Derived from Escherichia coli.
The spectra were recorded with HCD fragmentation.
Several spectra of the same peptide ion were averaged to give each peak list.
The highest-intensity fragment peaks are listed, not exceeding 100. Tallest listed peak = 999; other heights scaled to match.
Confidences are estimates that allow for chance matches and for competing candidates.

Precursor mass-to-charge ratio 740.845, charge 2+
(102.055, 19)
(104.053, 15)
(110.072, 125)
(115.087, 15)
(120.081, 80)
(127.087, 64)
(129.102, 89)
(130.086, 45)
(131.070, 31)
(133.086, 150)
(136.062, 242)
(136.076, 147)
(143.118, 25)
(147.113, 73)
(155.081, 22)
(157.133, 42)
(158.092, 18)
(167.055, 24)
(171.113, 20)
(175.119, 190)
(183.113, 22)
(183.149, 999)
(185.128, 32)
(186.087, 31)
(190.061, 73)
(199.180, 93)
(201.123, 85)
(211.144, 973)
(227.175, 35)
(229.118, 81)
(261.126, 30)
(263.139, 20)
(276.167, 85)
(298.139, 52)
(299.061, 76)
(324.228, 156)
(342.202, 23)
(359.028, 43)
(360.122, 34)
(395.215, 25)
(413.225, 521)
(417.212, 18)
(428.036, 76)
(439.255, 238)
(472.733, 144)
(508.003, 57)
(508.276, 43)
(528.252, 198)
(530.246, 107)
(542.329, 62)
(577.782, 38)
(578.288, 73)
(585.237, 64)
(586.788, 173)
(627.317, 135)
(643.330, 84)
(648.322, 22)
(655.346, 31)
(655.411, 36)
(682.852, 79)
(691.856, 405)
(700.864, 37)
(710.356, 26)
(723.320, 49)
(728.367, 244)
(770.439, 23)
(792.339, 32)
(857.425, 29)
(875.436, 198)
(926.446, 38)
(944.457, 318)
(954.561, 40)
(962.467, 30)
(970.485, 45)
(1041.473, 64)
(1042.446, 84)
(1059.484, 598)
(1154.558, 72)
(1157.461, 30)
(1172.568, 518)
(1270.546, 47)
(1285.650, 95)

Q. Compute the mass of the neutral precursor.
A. Mass (neutral) 1479.675 Da, computed as (m/z − 1.00728) × 2.

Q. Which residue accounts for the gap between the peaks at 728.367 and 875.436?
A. Observed difference: 147.069. Matching residue: phenylalanine (F). Residue mass: 147.068.

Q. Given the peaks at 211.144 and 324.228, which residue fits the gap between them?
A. The gap is 113.084, which matches leucine or isoleucine (L/I), residue mass 113.084.

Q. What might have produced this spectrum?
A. {"PLLDS(+79.97)FTVDHTR": 0.99}

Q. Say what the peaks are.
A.
110.07 immonium H
120.08 immonium F
158.09 y1-NH3
175.12 y1
183.11 int. TV-H2O
183.15 a2
199.18 int. LL-CO
201.12 int. TV
211.14 b2
227.18 int. LL
229.12 int. LD
276.17 y2
324.23 b3
342.20 int. LLD
395.22 y3-H2O
413.23 y3
439.26 b4
472.73 y8-H3PO4^2+
508.28 b5-H3PO4
528.25 y4
530.25 y9-H3PO4^2+
586.79 y10-H3PO4^2+
627.32 y5
643.33 y11-H3PO4^2+
655.35 b6-H3PO4
691.86 precursor-H3PO4^2+
710.36 y6-H2O
728.37 y6
857.43 y7-H2O
875.44 y7
944.46 y8-H3PO4
970.49 b9-H3PO4
1059.48 y9-H3PO4
1157.46 y9
1172.57 y10-H3PO4
1270.55 y10
1285.65 y11-H3PO4

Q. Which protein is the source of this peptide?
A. S-ribosylhomocysteine lyase (luxS, P45578), residues 2 to 13.

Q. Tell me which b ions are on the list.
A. b2, b3 and b4.

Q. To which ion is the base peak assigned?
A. Peak at m/z 183.149, assigned a2: the first 2 residues (PL), charge 1+, minus CO.

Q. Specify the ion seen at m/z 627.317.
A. The ion at m/z 627.317 is y5, corresponding to the last 5 residues (VDHTR), charge 1+.